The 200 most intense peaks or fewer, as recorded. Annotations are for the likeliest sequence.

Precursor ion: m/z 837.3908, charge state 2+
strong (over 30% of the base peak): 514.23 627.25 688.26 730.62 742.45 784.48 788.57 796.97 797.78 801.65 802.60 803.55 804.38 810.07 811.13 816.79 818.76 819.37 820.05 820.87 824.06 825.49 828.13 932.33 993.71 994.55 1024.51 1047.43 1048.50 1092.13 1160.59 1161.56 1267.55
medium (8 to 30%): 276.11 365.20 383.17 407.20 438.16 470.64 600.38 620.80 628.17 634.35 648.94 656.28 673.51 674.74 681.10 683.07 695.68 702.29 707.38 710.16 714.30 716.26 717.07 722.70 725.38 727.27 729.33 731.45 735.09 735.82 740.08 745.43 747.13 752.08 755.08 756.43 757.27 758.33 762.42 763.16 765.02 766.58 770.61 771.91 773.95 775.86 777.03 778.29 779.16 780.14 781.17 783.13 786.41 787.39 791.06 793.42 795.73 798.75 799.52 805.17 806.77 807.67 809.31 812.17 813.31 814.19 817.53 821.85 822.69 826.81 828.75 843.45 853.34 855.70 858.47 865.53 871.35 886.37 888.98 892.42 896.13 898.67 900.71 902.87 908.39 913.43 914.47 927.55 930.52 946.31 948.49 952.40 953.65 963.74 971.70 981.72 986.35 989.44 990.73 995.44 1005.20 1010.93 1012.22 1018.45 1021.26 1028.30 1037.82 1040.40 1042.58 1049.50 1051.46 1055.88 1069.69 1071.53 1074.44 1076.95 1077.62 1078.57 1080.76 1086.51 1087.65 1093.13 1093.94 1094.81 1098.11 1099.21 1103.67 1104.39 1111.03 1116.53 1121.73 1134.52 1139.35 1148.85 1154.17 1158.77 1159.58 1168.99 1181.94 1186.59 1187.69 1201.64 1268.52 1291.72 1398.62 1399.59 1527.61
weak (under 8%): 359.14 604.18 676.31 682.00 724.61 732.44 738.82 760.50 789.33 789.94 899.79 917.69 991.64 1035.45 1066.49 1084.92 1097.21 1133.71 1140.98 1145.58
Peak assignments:
276.11  y2 +EK
407.20  y3 +M
688.26  y6 +PAL
803.55  y7 +D
932.33  y8 +E
1047.43  y9 +D
1160.59  y10 +L
1291.72  y11 +M
383.17  b4
514.23  b5 +M
627.25  b6 +L
742.45  b7 +D
871.35  b8 +E
986.35  b9 +D
1267.55  b12 +PAL
1398.62  b13 +M
1527.61  b14 +E
365.20  b4-H2O
853.34  b8-H2O
1066.49  b10-NH3
725.38  b7-NH3 or y13++
828.13  p-H2O++
628.17  b6 isotope
804.38  y7 isotope
1048.50  y9 isotope
1161.56  y10 isotope
1268.52  b12 isotope
1399.59  b13 isotope
Plausible peptides:
1. (-17.03)-QLSAMLDEDPALMEK - confident, 99%
Modified residues: cyclisation to pyroglutamate on the N-terminus; Share of listed intensity explained: 24%; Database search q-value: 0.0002; Precursor neutral mass: 1672.767 Da; Residues the ladder does not order: Q1-A4, P10-L12

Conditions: Protease: trypsin. These are CID spectra. Fragment masses are of low resolution, good to about 0.5 m/z.